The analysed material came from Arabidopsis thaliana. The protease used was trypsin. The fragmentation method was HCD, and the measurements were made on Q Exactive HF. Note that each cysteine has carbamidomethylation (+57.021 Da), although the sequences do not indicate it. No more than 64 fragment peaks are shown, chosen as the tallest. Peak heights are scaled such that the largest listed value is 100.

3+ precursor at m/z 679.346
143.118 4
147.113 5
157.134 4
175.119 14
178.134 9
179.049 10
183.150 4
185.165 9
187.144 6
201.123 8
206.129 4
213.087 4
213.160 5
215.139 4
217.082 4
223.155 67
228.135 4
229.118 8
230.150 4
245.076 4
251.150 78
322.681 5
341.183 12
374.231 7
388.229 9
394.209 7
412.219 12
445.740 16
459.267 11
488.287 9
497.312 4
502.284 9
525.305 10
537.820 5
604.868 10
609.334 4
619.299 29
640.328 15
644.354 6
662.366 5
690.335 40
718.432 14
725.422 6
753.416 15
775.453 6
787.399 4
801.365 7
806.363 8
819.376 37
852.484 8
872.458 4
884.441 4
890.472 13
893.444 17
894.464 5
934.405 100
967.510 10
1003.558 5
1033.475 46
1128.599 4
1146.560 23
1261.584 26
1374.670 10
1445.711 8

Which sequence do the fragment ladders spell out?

The precursor appears at m/z 679.346 with charge 3+; its neutral mass is 2035.016 Da.

Starting from water plus a proton (19.018), the y series reads from the C-terminus:
y1 175.119: +156.101 = R
y3 388.229: +213.110 = tentatively G + R, or N + V, order unknown
y4 459.267: +71.038 = A
y5 619.299: +160.032 = C(+57.02)
y6 690.335: +71.036 = A
y7 819.376: +129.041 = E
y8 934.405: +115.029 = D
y9 1033.475: +99.070 = V
y10 1146.560: +113.085 = L/I
y11 1261.584: +115.024 = D
y12 1374.670: +113.086 = L/I
y13 1445.711: +71.041 = A
From the final y ion to the full peptide (MH+): 590.31 = a gap of unknown composition

b ions in order from the N-terminus, measured from a proton (1.007):
b2 251.150: +250.143 = tentatively H + L/I, order unknown
b 662.366: +411.216 = a gap of unknown composition
b 775.453: +113.087 = L/I
b 890.472: +115.019 = D
b 1003.558: +113.086 = L/I

Given the precursor mass, the b ion at 251.150 and the y ion at 1445.711 break bonds that are 340.17 apart: a gap of unknown composition

Putting the steps together: [gap 250.143][gap 340.17]ALDLVDEACA[gap 213.110]R. This is not a full sequence. L is written for L/I.

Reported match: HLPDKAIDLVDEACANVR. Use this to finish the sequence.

Gap 250.143 -> HL (250.143)
Gap 340.17 -> PDK (340.175)
Gap 213.110 -> NV (213.111)
Its calculated mass is 2035.016 Da, and the precursor gives 2035.016.

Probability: 0.99
Peaks accounted for:
175.119  y1
185.165  int. LV-28
201.123  int. ID-28
213.087  int. PD
213.160  int. LV
217.082  int. DE-28
223.155  a2
229.118  int. ID
245.076  int. DE
251.150  b2
322.681  b6-18^2+
341.183  int. PDK
388.229  y3
412.219  int. PDKA
445.740  b8^2+
459.267  y4
502.284  b9^2+
525.305  int. PDKAI
609.334  b11^2+
619.299  y5
640.328  int. PDKAID
644.354  b6-18
662.366  b6
690.335  y6
775.453  b7
787.399  y14^2+
801.365  y7-18
819.376  y7
872.458  b8-18
884.441  y16-18^2+
890.472  b8
893.444  y16^2+
934.405  y8
1003.558  b9
1033.475  y9
1146.560  y10
1261.584  y11
1374.670  y12
1445.711  y13